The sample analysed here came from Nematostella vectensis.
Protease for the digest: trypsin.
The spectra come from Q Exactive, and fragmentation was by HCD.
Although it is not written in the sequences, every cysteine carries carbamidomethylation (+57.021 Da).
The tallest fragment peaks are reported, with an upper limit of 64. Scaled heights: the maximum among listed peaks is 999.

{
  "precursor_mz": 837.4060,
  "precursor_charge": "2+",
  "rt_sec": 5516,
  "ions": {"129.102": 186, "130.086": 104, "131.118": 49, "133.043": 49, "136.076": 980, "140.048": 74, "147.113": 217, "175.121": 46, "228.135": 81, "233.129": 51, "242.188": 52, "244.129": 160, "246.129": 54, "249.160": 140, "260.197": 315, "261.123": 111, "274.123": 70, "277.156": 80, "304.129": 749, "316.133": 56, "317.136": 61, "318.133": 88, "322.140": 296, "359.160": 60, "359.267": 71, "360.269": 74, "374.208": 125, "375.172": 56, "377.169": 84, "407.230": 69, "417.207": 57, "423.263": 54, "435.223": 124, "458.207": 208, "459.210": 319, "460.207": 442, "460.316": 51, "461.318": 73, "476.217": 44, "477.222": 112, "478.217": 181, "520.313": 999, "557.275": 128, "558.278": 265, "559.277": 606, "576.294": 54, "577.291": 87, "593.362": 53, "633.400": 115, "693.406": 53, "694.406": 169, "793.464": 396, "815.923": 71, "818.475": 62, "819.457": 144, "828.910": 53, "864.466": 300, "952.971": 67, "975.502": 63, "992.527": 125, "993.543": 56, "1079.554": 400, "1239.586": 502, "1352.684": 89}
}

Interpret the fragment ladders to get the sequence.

The precursor is at m/z 837.4060, its charge is 2+, and its neutral mass is 1672.797 Da.

Here is the y series, read from the C-terminus and starting from water plus a proton (19.018):
y1 147.113: +128.095 = K
y2 260.197: +113.084 = L/I
y3 423.263: +163.066 = Y
y4 520.313: +97.050 = P
y5 633.400: +113.087 = L/I
y7 864.466: +231.066 = a gap, perhaps A + C(+57.02)
y8 992.527: +128.061 = Q
y9 1079.554: +87.027 = S
y10 1239.586: +160.032 = C(+57.02)
Last y ion to whole peptide (MH+): 434.22 = residues not identified by this step

For the b series, read from the N-terminus and start from a proton (1.007):
b 322.140: +321.133 = residues not identified by this step
b 435.223: +113.083 = L/I

From these steps alone: <gap 321.133>LCSQ<gap 231.066>LPYLK. I and L are not distinguished.

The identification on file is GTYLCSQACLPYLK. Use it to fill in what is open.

Gap 321.133 -> GTY (321.132)
Gap 231.066 -> AC[Carbamidomethyl] (231.068)
Peptide mass: 1672.795 Da (calculated).

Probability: 0.99
Assignments:
  129.10 y1-H2O
  130.09 y1-NH3
  133.04 immonium C(cam)
  136.08 immonium Y
  147.11 y1
  233.13 int(PY-CO)
  242.19 y2-H2O
  246.13 int(LC-CO)
  249.16 int(YL-CO)
  260.20 y2
  261.12 int(PY)
  274.12 int(LC)
  277.16 int(YL)
  304.13 b3-H2O
  322.14 b3
  374.21 int(LPY)
  407.23 a4
  423.26 y3
  435.22 b4
  520.31 y4
  633.40 y5
  864.47 y7
  975.50 y8-NH3
  992.53 y8
  1079.55 y9
  1239.59 y10